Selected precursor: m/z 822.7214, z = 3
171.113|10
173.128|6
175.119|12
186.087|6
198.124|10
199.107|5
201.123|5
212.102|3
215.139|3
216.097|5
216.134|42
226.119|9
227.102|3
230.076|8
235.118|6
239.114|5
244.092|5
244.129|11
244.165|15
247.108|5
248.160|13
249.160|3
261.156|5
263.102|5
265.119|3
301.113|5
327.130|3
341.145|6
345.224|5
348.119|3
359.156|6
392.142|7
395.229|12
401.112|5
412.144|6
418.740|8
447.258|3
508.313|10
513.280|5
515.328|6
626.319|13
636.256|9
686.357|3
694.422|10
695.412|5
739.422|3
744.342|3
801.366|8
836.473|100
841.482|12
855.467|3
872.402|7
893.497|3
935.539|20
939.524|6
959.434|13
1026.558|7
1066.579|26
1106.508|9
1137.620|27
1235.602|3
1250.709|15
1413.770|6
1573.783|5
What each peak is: 171.113 is int. AV; 175.119 is y1+; 216.134 is a2+; 226.119 is b2-H2O+; 230.076 is int. DN; 244.129 is b2+; 341.145 is b3-H2O+; 345.224 is y3+; 359.156 is b3+; 418.740 is y8++; 515.328 is y5+; 636.256 is b5+; 739.422 is y7+; 836.473 is y8+; 935.539 is y9+; 1066.579 is y10+; 1137.620 is y11+; 1250.709 is y12+; 1413.770 is y13+; 1573.783 is y14+
Likeliest peptide: (+57.02)-SVDNYQEC(+57.02)YLAMVPSHAVVAR
Est. probability: 70%
Observed mass: 2465.142 Da

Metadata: Enzyme used for proteolysis: trypsin.